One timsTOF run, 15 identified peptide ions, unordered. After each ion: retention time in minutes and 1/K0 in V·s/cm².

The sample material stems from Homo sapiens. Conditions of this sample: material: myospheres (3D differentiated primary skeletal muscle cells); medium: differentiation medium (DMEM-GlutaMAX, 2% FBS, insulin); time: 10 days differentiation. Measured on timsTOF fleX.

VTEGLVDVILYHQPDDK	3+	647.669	34.0	0.876
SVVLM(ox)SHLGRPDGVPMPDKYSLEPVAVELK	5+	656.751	31.1	0.976
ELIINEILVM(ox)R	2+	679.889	41.8	0.956
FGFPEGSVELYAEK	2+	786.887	32.8	1.017
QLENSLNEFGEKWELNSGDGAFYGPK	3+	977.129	34.1	1.010
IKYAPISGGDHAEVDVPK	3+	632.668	18.8	0.903
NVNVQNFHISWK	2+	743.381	28.7	0.974
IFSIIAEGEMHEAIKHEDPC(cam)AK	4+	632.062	27.0	0.879
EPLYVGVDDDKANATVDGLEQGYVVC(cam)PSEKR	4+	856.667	29.8	1.029
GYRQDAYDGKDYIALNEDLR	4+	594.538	24.2	0.863
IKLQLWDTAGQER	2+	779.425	26.6	1.008
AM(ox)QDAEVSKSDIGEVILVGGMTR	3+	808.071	31.9	1.011
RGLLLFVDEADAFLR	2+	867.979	41.4	1.081
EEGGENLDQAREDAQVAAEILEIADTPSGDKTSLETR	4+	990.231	39.6	1.085
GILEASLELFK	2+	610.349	40.8	0.897